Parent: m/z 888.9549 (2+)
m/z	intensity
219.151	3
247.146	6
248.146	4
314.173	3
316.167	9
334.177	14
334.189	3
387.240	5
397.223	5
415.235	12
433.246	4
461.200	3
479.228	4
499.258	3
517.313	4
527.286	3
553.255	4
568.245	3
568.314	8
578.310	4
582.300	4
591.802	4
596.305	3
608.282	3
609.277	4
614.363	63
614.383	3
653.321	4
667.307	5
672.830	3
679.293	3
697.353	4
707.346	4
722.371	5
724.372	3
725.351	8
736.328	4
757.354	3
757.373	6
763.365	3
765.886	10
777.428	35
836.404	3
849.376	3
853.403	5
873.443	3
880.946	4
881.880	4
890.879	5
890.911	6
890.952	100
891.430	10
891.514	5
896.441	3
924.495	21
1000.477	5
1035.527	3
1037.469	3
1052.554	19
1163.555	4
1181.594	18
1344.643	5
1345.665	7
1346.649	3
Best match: FVSVYEQFYPGGK(cam)AK
Probability: 65%
Could also be: none
Annotated peaks:
a2: 219.151
b2: 247.146
b3-H2O: 316.167
b3: 334.177
PGGK(cam) internal: 397.223
b4-H2O: 415.235
b4: 433.246
y5: 517.313
YEQF internal: 568.245
a5: 568.314
y10-H2O^2: 582.300
b5: 596.305
y6: 614.363
y11^2: 672.830
a6: 697.353
b6-H2O: 707.346
y12^2: 722.371
b6: 725.351
y13-NH3^2: 757.373
y13^2: 765.886
y7: 777.428
b7: 853.403
y8: 924.495
b8: 1000.477
y9-NH3: 1035.527
y9: 1052.554
b9: 1163.555
y10: 1181.594
y11: 1344.643

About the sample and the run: The sample comes from Adineta vaga. Conditions of this sample: material: whole animal soluble protein extract. The proteins underwent trypsin digestion. Note that the instrument was timsTOF Pro.